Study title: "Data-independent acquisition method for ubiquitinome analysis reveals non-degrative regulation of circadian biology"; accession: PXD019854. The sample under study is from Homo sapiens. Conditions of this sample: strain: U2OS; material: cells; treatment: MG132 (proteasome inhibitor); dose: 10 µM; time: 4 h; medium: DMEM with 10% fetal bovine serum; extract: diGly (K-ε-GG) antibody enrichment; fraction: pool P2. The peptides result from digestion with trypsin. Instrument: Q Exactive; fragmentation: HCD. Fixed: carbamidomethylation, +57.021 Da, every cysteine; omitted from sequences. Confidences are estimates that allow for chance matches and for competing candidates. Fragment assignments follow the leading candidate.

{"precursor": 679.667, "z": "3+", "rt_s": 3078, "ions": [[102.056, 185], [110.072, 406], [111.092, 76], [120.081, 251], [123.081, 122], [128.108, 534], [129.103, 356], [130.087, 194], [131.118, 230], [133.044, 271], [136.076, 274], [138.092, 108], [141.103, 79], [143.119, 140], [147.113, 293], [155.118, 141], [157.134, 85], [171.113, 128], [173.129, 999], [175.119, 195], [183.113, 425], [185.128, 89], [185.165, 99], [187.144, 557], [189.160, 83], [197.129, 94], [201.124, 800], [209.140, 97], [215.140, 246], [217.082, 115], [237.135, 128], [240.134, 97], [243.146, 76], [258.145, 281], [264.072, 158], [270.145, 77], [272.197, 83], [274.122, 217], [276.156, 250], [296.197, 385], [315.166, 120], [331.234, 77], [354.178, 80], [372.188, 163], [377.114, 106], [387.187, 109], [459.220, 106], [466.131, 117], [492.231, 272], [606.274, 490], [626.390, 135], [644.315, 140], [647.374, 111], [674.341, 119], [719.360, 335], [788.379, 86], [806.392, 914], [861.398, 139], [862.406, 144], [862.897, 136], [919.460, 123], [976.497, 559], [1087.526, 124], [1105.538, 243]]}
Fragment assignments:
- y(1) +K, 147.113
- y(2) +E, 276.156
- y(4) +SE, 492.231
- y(5) +N, 606.274
- y(6) +L, 719.360
- y(7) +S, 806.392
- y(9) +GL, 976.497
- y(10) +E, 1105.538
- y(11)++ +K(gg), 674.341
- b(2) +VT, 201.124
- y(1)-H2O, 129.103
- y(1)-NH3, 130.087
- y(2)-H2O, 258.145
- y(3)-H2O, 387.187
- y(7)-H2O, 788.379
- y(10)-H2O, 1087.526
- b(2)-H2O, 183.113
- b(3)-H2O, 296.197
- a(2), 173.129
- GL-CO internal, 143.119
- GL internal, 171.113
- TL-CO internal, 187.144
- TL-H2O internal, 197.129
- TL internal, 215.140
- SE internal, 217.082
- LC internal, 274.122
- SLN internal, 315.166
- EK(gg)-H2O internal, 354.178
- EK(gg) internal, 372.188
- CSE internal, 377.114
- SEK(gg) internal, 459.220
- Imm-E, 102.056
- Imm-C(cam), 133.044
Sequence: VTLCSEK(gg)EGLSLNSEEK
Confidence: 99%
Molecular formula: C83H141N23O34S | Theoretical neutral mass: 2035.9732 Da | Explained intensity: 68% | Bonds covered: 10 of 16 | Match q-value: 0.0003 | Protein: Peroxisome proliferator-activated receptor gamma coactivator-related protein 1 (PPRC1, Q5VV67) | Residues: 405-421 | Observed mass: 2035.979 Da | Order not shown by the fragments: V1-T2, L3-E6, G9-L10, S14-E15